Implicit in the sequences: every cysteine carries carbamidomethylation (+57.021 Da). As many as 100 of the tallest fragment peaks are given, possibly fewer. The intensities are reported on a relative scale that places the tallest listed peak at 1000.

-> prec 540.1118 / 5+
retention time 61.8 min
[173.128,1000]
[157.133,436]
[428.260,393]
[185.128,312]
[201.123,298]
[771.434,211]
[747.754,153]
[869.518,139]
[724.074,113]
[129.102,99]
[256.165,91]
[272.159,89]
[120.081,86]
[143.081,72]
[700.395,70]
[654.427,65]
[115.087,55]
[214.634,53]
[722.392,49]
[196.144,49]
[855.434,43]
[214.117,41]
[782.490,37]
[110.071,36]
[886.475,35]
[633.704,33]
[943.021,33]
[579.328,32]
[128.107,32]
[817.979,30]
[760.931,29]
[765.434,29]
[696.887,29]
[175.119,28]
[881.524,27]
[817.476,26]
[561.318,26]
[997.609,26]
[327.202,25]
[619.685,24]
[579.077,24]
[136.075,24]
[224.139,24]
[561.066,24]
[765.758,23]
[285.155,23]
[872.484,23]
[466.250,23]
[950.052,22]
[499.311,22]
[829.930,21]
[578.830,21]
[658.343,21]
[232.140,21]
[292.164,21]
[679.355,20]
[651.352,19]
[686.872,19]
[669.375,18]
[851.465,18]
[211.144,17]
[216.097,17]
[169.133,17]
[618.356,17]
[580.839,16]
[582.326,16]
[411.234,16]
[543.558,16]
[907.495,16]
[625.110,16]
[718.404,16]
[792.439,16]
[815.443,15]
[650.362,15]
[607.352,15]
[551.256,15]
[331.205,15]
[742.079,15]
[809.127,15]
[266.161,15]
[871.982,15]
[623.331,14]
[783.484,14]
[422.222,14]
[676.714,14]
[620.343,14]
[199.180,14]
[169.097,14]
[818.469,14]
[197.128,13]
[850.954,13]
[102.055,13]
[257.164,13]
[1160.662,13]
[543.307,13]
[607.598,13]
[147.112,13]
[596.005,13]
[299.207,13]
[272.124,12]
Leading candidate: SLALAAAAEHKLKTMYKSQLLPVGR - confident
PTMs: none; Precursor error: +0.7 ppm; Explained intensity: 77%; Backbone bonds with an ion: 21 of 24; Stretches of unproven order: S1-L2, T14-M15
Fragment annotation:
- a2, 173.128
- internal LA-CO, 157.133
- y4, 428.260
- internal LA, 185.128
- b2, 201.123
- y21+++, 771.434
- y20+++, 747.754
- y8, 869.518
- y19+++, 724.074
- internal ALA, 256.165
- b3, 272.159
- internal AA, 143.081
- y18+++, 700.395
- y6, 654.427
- internal AA-CO, 115.087
- y4++, 214.634
- internal AAA, 214.117
- y7, 782.490
- imm H, 110.071
- y16+++, 633.704
- y14++ isotope, 817.979
- y13++, 760.931
- y12++, 696.887
- y1, 175.119
- y15++, 881.524
- y14++, 817.476
- y9, 997.609
- internal ALAA, 327.202
- imm Y, 136.075
- internal AAAA, 285.155
- y16++, 950.052
- y9++, 499.311
- y2, 232.140
- internal YK, 292.164
- internal LP, 211.144
- internal SQ, 216.097
- internal PV-CO, 169.133
- y10++, 580.839
- y4-NH3, 411.234
- y3, 331.205
- y22+++, 809.127
- internal HK, 266.161
- y17+++, 676.714
- internal PV, 197.128
- imm E, 102.055
- internal AAE, 272.124

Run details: Taxonomy: Homo sapiens. Protease for the digest: trypsin. Tandem mass spectra were obtained by HCD.